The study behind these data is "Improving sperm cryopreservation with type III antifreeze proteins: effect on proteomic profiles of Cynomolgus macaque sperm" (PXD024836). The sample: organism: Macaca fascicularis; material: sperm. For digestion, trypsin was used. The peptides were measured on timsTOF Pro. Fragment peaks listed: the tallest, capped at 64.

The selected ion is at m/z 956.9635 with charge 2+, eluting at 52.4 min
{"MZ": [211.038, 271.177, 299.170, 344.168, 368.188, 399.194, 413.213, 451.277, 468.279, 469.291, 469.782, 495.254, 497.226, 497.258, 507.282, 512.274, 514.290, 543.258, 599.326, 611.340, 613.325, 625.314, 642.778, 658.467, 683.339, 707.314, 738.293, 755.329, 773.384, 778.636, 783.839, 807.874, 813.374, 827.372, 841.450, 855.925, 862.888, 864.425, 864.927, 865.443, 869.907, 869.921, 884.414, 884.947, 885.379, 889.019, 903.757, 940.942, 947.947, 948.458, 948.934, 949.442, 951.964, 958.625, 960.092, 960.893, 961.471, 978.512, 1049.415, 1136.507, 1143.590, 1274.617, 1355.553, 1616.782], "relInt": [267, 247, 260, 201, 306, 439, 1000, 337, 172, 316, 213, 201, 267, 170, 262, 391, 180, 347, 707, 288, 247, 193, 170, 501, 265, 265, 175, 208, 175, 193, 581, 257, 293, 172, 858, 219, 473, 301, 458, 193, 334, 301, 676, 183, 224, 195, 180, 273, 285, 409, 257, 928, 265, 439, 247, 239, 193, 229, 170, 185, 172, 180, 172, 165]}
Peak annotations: b4+ = 413.213 | y7+ = 841.450 | y5+ = 599.326 | y14++ M+1 = 864.927 | prec-NH3++ = 948.458 | b5+ = 512.274 | y14++ = 864.425 | prec-H2O++ = 947.947 | b3+ = 299.170 | y13++ = 807.874 | a3+ = 271.177 | y8+ = 978.512 | y14-NH3++ = 855.925 | b7-NH3+ = 755.329 | b5-NH3+ = 495.254 | y8-NH3+ = 961.471 | b14++ = 827.372
Shortlist: {"NALNVEMYHEIMHALK": "99%"}
Mods: none
Elemental formula: C84H133N23O24S2
Error: -11.0 ppm
Explained intensity: 33%
Bonds covered: 8 of 15
Precursor neutral mass: 1911.912 Da